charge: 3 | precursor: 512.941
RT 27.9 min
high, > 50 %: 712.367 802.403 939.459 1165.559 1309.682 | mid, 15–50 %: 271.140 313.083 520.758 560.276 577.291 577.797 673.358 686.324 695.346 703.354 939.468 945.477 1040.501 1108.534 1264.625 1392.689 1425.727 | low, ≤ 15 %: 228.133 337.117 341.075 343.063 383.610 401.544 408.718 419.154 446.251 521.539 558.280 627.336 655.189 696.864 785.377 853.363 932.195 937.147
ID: INGVLTHELEQQR, probability 0.99
Modifications: none | Formula: C65H109N21O22 | Monoisotopic mass: 1535.8056 Da | Share of listed intensity explained: 44% | Backbone bonds with an ion: 8 of 12 | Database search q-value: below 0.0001 | Species: Caulobacter vibrioides | Observed mass: 1535.801 Da | Residues whose order the peaks leave open: G3-V4, E10-R13
Matched peaks: 228.13 is b2, 271.14 is NGV internal, 520.76 is y8^2+, 560.28 is y4, 577.29 is y9^2+, 673.36 is y5, 703.35 is y12-H2O^2+, 712.37 is y12^2+, 785.38 is y6-NH3, 802.40 is y6, 939.47 is y7, 1040.50 is y8, 1309.68 is y11

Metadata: Organism: Caulobacter vibrioides NA1000. The protease used was trypsin. The mass spectrometer used for acquisition was timsTOF Pro.